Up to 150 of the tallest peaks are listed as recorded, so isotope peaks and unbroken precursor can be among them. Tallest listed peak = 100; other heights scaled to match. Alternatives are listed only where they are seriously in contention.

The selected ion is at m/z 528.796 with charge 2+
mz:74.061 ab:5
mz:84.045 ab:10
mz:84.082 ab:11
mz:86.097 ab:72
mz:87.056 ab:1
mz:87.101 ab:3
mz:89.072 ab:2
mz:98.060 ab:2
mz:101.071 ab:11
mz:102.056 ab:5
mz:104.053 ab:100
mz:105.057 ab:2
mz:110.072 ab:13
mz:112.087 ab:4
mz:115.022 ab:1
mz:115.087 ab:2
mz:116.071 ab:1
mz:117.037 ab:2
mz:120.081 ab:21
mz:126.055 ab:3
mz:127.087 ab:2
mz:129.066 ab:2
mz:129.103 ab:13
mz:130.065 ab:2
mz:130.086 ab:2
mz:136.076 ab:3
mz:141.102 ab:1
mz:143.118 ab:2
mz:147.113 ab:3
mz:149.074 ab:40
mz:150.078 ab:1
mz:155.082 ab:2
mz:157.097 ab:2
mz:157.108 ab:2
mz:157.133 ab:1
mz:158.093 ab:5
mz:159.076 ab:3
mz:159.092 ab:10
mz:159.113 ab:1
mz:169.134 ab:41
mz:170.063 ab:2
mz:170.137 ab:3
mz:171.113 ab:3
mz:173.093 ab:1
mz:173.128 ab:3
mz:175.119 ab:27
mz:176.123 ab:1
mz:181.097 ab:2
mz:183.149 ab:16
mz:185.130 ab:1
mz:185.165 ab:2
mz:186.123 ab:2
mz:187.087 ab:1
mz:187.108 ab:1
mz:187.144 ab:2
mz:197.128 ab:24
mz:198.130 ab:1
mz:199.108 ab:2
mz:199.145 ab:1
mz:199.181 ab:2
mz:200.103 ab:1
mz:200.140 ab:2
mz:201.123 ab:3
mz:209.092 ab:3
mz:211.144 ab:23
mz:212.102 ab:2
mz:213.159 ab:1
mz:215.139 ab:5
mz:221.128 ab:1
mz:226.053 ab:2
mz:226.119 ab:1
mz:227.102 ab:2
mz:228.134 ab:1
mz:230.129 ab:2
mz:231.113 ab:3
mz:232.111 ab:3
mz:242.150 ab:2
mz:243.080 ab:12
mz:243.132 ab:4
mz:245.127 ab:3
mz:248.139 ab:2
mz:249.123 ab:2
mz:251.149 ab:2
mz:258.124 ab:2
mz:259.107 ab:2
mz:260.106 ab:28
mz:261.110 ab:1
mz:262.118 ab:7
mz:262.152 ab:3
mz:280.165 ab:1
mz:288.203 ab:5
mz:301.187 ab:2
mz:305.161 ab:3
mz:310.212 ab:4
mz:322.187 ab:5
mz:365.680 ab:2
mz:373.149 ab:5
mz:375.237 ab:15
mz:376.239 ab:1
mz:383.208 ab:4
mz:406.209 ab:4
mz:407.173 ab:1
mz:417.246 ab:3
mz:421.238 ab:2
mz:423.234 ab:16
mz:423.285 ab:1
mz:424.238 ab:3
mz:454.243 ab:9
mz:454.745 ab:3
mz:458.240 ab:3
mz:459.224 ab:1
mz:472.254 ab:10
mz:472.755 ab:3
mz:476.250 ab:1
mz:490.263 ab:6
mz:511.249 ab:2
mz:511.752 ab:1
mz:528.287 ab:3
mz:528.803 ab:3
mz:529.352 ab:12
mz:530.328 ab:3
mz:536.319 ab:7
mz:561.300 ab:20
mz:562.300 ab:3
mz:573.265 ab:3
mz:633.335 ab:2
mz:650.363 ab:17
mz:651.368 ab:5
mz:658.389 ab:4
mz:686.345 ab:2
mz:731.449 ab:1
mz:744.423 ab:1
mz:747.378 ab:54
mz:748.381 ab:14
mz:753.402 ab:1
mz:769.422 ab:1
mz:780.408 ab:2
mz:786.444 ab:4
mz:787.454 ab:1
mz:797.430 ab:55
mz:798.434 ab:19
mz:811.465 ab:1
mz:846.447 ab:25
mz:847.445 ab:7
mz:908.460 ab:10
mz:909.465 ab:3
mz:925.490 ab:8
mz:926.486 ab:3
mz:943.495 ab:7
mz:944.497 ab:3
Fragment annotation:
m/z 86.097: immonium L/I
m/z 87.101: immonium L/I isotope
m/z 112.087: immonium R-NH3
m/z 157.108: y(1)-H2O
m/z 158.093: y(1)-NH3
m/z 159.092: immonium W
m/z 175.119: y(1)
m/z 176.123: y(1) isotope
m/z 183.149: a(2)
m/z 211.144: b(2)
m/z 245.127: y(2)-NH3
m/z 262.152: y(2)
m/z 310.212: b(3)
m/z 365.680: y(6)-NH3^2+
m/z 373.149: WAD internal
m/z 375.237: y(3)
m/z 376.239: y(3) isotope
m/z 383.208: PVW internal
m/z 454.243: PVWA internal
m/z 472.254: y(8)^2+
m/z 472.755: y(8)^2+ isotope
m/z 490.263: y(4)
m/z 561.300: y(5)
m/z 562.300: y(5) isotope
m/z 747.378: y(6)
m/z 748.381: y(6) isotope
m/z 846.447: y(7)
m/z 847.445: y(7) isotope
m/z 925.490: y(8)-H2O
m/z 926.486: y(8)-H2O isotope
m/z 943.495: y(8)
m/z 944.497: y(8) isotope
ID: LPVWADLSR (confidence 0.99)
Calculated monoisotopic mass: 1055.5764 Da; Explained intensity: 35%; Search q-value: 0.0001; Order taken from the database: none
Likely interfering peptide: MQFNITFR (2+, m/z 528.77): b(2) 260.106, y(2) 322.187, b(3) 407.173, y(3) 423.234, y(4) 536.319, y(5) 650.363, y(6) 797.430

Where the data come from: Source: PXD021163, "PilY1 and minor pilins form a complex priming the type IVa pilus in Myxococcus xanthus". The sample under study is from Myxococcus xanthus DK 1622. Sample conditions: strain: DK1622 derivative. The proteins had been digested by trypsin. MS/MS acquired on Q Exactive.